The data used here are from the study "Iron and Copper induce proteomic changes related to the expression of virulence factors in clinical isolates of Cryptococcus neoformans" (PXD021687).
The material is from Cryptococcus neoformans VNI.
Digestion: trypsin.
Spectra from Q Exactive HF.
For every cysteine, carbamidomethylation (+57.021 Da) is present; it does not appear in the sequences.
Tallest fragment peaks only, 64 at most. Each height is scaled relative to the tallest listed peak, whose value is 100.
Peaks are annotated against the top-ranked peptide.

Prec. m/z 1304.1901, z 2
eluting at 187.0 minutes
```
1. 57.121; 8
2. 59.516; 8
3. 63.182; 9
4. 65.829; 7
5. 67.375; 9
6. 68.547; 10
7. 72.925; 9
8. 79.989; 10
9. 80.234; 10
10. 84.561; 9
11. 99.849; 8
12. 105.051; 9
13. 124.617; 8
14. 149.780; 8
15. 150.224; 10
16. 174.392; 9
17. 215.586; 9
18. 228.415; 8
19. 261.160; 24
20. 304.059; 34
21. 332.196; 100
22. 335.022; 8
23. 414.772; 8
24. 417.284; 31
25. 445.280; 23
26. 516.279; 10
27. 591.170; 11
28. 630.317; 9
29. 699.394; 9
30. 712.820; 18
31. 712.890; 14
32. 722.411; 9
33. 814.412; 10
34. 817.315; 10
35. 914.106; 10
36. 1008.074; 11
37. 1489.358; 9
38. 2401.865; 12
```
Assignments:
mz,ion
261.160,b2 +LF
332.196,b3 +A
445.280,b4 +I
417.284,a4
Proposed sequence: LFAIPSFELLANLAVTNISSSDER
Match confidence: low
Observed mass: 2606.366 Da